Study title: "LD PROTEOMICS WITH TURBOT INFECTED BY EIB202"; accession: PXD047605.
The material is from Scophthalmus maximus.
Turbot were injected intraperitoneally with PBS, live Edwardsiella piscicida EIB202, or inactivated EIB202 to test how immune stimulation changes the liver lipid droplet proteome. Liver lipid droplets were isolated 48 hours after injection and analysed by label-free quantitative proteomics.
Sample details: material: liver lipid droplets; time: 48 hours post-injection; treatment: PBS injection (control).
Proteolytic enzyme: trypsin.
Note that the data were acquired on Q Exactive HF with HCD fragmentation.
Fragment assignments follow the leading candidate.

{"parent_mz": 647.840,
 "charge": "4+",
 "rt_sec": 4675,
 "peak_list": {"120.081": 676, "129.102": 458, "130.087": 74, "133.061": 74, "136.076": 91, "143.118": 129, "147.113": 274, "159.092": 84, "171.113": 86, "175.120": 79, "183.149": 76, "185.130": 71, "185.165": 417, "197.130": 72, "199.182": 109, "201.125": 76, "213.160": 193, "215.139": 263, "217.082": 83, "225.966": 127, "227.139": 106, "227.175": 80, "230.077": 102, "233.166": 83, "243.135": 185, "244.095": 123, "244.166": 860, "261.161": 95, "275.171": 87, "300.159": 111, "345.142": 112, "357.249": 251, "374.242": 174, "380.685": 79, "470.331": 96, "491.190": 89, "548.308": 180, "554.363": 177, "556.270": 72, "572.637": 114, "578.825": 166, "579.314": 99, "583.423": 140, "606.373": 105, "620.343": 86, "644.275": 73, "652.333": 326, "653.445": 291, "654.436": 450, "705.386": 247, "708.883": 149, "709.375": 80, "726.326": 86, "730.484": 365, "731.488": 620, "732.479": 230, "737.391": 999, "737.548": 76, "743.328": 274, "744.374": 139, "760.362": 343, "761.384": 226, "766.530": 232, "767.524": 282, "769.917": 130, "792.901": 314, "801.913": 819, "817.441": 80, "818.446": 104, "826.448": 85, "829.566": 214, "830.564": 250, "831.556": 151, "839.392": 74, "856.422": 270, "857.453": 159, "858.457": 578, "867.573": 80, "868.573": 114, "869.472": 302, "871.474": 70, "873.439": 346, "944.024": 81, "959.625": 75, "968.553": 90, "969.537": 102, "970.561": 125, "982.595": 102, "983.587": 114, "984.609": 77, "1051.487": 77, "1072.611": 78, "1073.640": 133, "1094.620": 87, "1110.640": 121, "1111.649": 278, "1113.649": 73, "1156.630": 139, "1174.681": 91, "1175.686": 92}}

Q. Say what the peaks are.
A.
immonium F 120.081
y1-H2O 129.102
y1-NH3 130.087
y1 147.113
a2 185.165
b2 213.160
y2 275.171
int. NDNF 491.190
y5 548.308
b5 556.270
y16+++ 572.637
y11++ 578.825
y12-CH4SO++ 620.343
y12++ 652.333
y13++ 708.883
y14++ 737.391
b7-NH3 743.328
b7 760.362
y15-CH4SO++ 769.917
y15-H2O++ 792.901
y15++ 801.913
b8-NH3 856.422
y16++ 858.457
y8 869.472
b8 873.439
y9 968.553
y11 1156.630

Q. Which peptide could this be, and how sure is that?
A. VINDNFGIIEGLM(ox)STVHAITATQK
Assignment confidence: 99%
Next best: n/a
Probably mixed in: KIIQAVLTDQVFLLLPK (3+), giving y2 244.166, y3 357.249, y4 470.331, b5 554.363, y6 730.484, b8 867.573, b9 982.595